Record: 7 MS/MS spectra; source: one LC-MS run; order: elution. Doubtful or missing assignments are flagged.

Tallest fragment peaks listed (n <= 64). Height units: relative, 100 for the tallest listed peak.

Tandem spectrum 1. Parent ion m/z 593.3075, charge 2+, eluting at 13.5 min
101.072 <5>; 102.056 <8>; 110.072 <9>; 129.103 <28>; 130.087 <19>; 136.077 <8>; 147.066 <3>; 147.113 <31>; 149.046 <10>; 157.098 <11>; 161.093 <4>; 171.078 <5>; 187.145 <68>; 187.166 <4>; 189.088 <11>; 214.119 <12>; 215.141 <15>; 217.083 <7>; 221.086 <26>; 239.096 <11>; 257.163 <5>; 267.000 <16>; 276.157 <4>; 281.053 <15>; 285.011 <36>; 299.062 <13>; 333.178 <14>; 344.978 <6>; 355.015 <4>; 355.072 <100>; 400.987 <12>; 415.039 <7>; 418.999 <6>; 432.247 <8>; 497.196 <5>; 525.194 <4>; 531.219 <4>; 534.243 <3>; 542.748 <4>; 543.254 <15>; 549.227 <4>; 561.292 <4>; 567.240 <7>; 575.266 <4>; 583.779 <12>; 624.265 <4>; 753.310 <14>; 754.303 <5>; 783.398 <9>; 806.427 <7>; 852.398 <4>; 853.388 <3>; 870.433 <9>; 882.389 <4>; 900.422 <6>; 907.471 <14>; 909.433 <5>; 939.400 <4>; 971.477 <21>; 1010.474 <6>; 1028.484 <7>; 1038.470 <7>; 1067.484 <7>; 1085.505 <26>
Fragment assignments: 147.113 [y1] | 783.398 [y7] | 870.433 [y8] | 971.477 [y9] | 215.141 [b2] | 129.103 [y1-H2O] | 130.087 [y1-NH3] | 806.427 [y8-CH4SO] | 187.145 [a2]
Peptide candidates:
- TLTSSTM(ox)TSIK [strong]
Modifications: oxidation on M7
Measured neutral mass: 1184.600 Da

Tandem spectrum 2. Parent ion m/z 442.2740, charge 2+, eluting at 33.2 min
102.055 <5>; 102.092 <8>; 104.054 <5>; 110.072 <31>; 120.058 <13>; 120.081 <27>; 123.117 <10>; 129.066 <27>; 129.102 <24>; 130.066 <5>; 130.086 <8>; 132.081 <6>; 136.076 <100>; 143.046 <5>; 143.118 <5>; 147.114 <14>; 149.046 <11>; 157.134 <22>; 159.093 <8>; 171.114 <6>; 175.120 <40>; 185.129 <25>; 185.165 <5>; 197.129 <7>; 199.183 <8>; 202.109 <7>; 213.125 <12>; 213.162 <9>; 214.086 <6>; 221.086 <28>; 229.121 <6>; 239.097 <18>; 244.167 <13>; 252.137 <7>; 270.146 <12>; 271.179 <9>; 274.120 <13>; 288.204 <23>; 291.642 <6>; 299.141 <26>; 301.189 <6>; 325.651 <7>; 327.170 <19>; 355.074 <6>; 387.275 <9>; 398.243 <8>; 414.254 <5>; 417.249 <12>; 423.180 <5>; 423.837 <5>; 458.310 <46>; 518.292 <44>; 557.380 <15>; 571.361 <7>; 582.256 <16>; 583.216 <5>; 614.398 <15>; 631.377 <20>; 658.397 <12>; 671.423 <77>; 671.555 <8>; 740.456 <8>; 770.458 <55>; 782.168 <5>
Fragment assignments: 175.120 [y1] | 288.204 [y2] | 614.398 [y5] | 270.146 [b3] | 398.243 [b4] | 271.179 [y2-NH3] | 252.137 [b3-H2O] | 171.114 [a2]
Peptide candidates:
- TPAKTPLR [very weak]
Measured neutral mass: 882.533 Da

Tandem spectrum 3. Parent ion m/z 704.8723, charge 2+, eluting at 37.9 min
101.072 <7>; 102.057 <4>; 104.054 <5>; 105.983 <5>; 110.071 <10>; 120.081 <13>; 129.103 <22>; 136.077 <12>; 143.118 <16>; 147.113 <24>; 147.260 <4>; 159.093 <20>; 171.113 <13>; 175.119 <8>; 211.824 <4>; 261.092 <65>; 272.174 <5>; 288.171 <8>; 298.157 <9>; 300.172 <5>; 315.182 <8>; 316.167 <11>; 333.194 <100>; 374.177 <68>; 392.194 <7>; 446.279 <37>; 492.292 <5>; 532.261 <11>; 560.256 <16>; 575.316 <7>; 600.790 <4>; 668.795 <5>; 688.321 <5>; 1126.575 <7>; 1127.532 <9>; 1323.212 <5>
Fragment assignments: no ion series assigned
Peptide candidates: no reliable match
Measured neutral mass: 1407.730 Da

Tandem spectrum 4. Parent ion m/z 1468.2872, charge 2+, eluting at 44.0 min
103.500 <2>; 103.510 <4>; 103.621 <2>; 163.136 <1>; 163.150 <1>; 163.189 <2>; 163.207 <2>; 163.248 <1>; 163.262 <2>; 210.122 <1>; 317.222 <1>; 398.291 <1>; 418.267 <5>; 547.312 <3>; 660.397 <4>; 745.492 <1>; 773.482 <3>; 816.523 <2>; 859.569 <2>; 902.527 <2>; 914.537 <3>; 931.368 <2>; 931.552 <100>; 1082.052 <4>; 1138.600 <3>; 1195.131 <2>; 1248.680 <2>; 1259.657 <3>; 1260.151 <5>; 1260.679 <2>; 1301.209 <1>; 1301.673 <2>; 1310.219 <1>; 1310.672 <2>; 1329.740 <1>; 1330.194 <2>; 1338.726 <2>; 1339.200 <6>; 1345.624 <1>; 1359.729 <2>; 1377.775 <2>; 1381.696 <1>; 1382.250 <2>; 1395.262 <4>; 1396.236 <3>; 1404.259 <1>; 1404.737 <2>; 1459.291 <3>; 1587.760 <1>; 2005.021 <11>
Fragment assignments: 317.222 [y3] | 418.267 [y4] | 547.312 [y5] | 660.397 [y6] | 773.482 [y7] | 902.527 [y8] | 1248.680 [y12] | 2005.021 [y19] | 398.291 [b3] | 745.492 [b6] | 816.523 [b7] | 931.552 [b8] | 1082.052 [b20++] | 1138.600 [b21++] | 1195.131 [b22++] | 1259.657 [b23++] | 1359.729 [y13-NH3] | 914.537 [b8-NH3] | 1301.673 [b24-NH3++] | 1330.194 [b25-NH3++] | 1459.291 [parent-H2O++] | 1260.151 [b23++ 13C]
Peptide candidates:
- LRKPIHADPPSFAEQSTSAEILETGIK [strong]
Modifications: none
Measured neutral mass: 2934.560 Da

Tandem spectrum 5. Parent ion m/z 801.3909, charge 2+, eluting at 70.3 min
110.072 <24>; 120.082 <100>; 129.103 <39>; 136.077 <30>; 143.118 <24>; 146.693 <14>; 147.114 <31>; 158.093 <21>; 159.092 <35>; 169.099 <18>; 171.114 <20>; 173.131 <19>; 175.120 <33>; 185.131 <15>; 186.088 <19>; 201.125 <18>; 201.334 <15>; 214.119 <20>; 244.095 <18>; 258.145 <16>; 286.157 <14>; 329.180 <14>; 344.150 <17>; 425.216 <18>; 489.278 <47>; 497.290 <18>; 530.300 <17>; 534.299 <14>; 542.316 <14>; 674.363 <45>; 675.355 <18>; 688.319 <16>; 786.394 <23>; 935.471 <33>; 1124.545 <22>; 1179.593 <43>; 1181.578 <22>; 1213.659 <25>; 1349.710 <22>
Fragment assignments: no ion series assigned
Peptide candidates: no peptide assigned
Measured neutral mass: 1600.767 Da

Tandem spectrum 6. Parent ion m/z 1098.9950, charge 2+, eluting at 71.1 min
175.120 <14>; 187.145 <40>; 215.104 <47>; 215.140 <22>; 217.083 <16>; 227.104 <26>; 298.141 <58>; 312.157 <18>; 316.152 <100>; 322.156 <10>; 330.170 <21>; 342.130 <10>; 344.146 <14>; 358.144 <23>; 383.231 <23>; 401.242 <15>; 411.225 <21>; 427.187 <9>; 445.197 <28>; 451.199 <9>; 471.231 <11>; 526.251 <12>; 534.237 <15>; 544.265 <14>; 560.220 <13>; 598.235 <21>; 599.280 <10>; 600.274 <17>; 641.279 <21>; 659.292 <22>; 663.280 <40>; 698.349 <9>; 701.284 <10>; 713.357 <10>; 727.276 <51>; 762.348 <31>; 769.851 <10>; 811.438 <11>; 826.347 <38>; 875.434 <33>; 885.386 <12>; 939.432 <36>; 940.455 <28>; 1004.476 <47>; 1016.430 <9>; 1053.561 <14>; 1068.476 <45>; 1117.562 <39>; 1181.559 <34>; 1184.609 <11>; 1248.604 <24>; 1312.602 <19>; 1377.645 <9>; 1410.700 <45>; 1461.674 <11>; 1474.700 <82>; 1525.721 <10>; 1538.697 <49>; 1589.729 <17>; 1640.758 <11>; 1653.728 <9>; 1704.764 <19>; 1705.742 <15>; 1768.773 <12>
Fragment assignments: 175.120 [y1] | 322.156 [y2] | 451.199 [y3] | 598.235 [y4] | 727.276 [y5] | 826.347 [y6] | 939.432 [y7] | 1068.476 [y8] | 1181.559 [y9] | 1312.602 [y10] | 1538.697 [y12] | 769.851 [y12++] | 1653.728 [y13] | 215.104 [b2] | 316.152 [b3] | 544.265 [b5] | 659.292 [b6] | 885.386 [b8] | 1016.430 [b9] | 534.237 [y4-CH4SO] | 663.280 [y5-CH4SO] | 762.348 [y6-CH4SO] | 875.434 [y7-CH4SO] | 1004.476 [y8-CH4SO] | 1117.562 [y9-CH4SO] | 1248.604 [y10-CH4SO] | 1377.645 [y11-CH4SO] | 1474.700 [y12-CH4SO] | 1589.729 [y13-CH4SO] | 1704.764 [y14-CH4SO] | 298.141 [b3-H2O] | 411.225 [b4-H2O] | 526.251 [b5-H2O] | 641.279 [b6-H2O] | 187.145 [TI-CO internal] | 215.140 [TI internal] | 217.083 [DT internal] | 227.104 [PE internal] | 312.157 [DTI-H2O internal] | 330.170 [DTI internal] | 342.130 [DPE internal] | 344.146 [IDD internal] | 358.144 [PEM internal] | 445.197 [DTID internal] | 471.231 [PEML internal] | 600.274 [PEMLE internal] | 713.357 [PEMLEL internal]
Peptide candidates:
- VDTIDDPEMLELVEM(ox)EM(ox)R [very strong]
Modifications: oxidation on M15 and oxidation on M17
Measured neutral mass: 2195.975 Da

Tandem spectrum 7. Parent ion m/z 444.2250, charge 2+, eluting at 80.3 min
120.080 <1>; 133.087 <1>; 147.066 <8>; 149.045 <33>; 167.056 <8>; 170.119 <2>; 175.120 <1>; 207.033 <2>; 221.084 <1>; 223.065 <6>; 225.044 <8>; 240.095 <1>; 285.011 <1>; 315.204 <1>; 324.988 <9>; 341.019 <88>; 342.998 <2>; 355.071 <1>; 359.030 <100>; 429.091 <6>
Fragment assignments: no ion series assigned
Peptide candidates: no peptide assigned
Measured neutral mass: 886.435 Da

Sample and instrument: Material from Saccharomyces cerevisiae was analysed. The study screens AMPylated (and phosphorylated) proteins in yeast mitochondria from wild-type cells and cells lacking the SelO-family AMPylase Fmp40. Percoll-purified mitochondria from both strains were analysed label-free, alongside Trx3-myc pull-downs from both backgrounds. A role for Atp16 serine 29 modification in ATP synthase coupling was then tested with point mutants. Sample details: material: mitochondria; genotype: fmp40 deletion; method: Orbitrap Exploris 480, DDA positive mode. Digestion: trypsin. Fragmented using HCD.